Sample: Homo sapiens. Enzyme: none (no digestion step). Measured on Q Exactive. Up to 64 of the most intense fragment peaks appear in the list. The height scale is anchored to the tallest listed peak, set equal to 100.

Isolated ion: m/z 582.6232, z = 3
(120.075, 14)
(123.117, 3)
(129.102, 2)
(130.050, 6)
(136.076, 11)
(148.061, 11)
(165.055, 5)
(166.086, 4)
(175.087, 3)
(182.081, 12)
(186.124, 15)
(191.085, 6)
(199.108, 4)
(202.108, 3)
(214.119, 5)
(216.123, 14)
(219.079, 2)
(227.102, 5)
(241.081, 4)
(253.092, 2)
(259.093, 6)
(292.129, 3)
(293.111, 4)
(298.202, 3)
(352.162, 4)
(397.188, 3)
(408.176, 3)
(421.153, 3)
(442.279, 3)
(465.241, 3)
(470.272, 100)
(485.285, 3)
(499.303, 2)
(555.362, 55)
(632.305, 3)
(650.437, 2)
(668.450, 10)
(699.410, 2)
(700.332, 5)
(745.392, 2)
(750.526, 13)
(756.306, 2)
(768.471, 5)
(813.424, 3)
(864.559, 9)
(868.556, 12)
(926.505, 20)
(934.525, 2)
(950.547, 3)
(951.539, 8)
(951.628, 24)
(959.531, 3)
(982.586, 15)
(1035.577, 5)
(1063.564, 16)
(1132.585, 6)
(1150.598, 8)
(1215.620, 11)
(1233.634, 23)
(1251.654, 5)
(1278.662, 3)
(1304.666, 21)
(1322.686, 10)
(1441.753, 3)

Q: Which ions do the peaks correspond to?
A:
  148.061 y1+ +E
  700.332 b6+
  813.424 b7+ +L
  926.505 b8+ +L
  1063.564 b9+ +H
  1150.598 b10+ +S
  1251.654 b11+ +T
  1322.686 b12+ +A
  130.050 y1-H2O+
  259.093 y2-H2O+
  1132.585 b10-H2O+
  1233.634 b11-H2O+
  1304.666 b12-H2O+
  1035.577 a9+

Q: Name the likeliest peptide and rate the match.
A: SNNRLDLLHSTAFEE (very high, 99%)

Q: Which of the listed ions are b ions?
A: b6, b7, b8, b9, b10, b11 and b12.